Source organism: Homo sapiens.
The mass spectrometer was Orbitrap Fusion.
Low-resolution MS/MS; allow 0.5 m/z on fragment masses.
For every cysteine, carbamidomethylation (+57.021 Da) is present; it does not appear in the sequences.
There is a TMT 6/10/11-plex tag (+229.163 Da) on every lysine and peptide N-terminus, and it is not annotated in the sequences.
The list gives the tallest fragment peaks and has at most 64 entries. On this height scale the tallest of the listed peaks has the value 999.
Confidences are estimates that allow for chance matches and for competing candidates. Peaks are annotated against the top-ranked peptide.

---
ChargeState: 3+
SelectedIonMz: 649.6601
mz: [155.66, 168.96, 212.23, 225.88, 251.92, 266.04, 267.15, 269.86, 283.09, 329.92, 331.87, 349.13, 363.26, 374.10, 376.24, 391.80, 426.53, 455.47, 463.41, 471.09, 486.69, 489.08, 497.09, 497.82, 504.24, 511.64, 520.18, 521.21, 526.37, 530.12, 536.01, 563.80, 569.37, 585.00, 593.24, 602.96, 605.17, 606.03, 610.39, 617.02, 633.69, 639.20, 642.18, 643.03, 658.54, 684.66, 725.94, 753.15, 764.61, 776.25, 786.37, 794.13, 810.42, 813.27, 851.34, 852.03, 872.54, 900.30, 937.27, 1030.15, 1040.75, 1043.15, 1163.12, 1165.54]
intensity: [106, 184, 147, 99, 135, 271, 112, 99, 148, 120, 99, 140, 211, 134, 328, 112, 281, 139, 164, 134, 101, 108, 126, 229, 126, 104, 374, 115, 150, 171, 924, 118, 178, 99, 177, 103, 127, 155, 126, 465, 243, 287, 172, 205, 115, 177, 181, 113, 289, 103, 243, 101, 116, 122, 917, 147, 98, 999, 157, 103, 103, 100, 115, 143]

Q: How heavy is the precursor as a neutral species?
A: It is 1945.958 Da, since (m/z − 1.00728) × 3 gives that value.

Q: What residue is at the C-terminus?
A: Lysine, symbol K.

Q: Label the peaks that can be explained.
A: y1 at 376.24, y5 at 851.34, b3 at 639.20, b5 at 900.30, b4 or b11(2+) at 786.37, parent-H3PO4(3+) at 617.02

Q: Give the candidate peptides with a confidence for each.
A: S[+79.9663]ELFNPVSLDCK
Estimated probability: 95%
Lower-ranked matches: none close

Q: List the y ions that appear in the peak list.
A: y1 and y5.

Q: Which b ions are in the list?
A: b3 and b5.

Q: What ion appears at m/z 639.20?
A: What appears at m/z 639.20 is b3, namely the first 3 residues (SEL), charge 1+.

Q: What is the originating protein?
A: DNA-directed RNA polymerase II subunit GRINL1A (POLR2M, P0CAP2), residues 72 to 83.